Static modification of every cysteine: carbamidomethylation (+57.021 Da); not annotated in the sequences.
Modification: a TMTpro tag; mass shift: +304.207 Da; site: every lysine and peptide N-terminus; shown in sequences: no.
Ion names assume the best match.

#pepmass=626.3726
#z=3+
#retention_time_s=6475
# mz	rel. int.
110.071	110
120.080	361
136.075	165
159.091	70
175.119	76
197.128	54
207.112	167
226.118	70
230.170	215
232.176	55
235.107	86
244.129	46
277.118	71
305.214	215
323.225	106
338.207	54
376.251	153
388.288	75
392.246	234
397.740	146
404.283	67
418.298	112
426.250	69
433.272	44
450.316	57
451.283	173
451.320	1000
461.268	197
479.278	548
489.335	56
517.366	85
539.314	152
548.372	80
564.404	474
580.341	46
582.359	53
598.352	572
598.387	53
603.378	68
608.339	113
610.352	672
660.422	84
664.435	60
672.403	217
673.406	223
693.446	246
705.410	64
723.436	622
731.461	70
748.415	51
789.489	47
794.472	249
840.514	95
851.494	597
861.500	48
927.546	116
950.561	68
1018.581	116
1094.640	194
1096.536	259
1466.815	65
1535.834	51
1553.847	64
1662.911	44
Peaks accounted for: 120.080 Imm-F, 136.075 Imm-Y, 207.112 internal YA-CO, 226.118 internal GVS-H2O, 235.107 internal YA, 244.129 internal GVS, 277.118 internal FE, 305.214 cleaved tag, 376.251 b1, 451.320 y1, 539.314 b2, 564.404 y2, 582.359 a3, 610.352 b3, 693.446 y3, 723.436 b4, 794.472 b5, 840.514 y4, 851.494 b6, 927.546 y5, 950.561 b7
Candidate: AYALAGVSFEIK - confident
PTMs: only the fixed ones
Elemental formula: C76[13C]14H143N15[15N]4O23
Theoretical neutral mass: 1876.0955 Da
Precursor mass error: +0.2 ppm
Intensity explained: 52%
Backbone bonds with an ion: 11 of 11
Protein's organism: Mus musculus
Order not shown by the fragments: none

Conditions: The sample was obtained from Mus musculus. Sample details: material: chondrocytes; extract: total protein (unenriched); fraction: 05. The peptides result from digestion with trypsin. Acquisition was done on Orbitrap Fusion Lumos.